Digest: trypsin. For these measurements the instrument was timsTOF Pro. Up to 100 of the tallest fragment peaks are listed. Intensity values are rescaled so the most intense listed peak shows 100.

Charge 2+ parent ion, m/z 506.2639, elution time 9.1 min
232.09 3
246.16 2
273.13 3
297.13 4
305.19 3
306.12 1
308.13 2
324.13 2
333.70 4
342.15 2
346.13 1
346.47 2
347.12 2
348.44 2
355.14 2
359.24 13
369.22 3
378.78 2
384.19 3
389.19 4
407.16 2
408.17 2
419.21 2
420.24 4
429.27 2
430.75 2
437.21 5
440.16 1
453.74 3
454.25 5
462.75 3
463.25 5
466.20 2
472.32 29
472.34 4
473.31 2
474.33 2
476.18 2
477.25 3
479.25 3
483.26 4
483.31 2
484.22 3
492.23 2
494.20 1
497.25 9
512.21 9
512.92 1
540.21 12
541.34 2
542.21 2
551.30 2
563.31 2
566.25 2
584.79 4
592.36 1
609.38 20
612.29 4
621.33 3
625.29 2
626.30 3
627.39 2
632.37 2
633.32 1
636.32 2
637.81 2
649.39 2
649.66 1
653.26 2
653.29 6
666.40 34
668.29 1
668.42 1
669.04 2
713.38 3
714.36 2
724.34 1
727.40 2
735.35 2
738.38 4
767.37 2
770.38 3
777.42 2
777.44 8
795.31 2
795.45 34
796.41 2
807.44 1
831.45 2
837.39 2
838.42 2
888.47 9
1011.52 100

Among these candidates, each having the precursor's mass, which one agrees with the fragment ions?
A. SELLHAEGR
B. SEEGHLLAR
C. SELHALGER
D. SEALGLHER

Option: B; peptide: SEEGHLLAR.

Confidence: 99%
Annotation: 1011.52 prec, 795.45 y7, 666.40 y6, 472.32 y4, 609.38 y5, 359.24 y3, 540.21 b5, 497.25 prec-H2O 2+, 777.44 y7-H2O, 653.29 b6, 333.70 y6 2+, 462.75 y8 2+, 305.19 y5 2+, 453.74 y8-H2O 2+, 625.29 a6, 419.21 b8 2+, 324.13 int EGH, 246.16 y2, 346.13 b3, 306.12 int EGH-H2O, 592.36 y5-NH3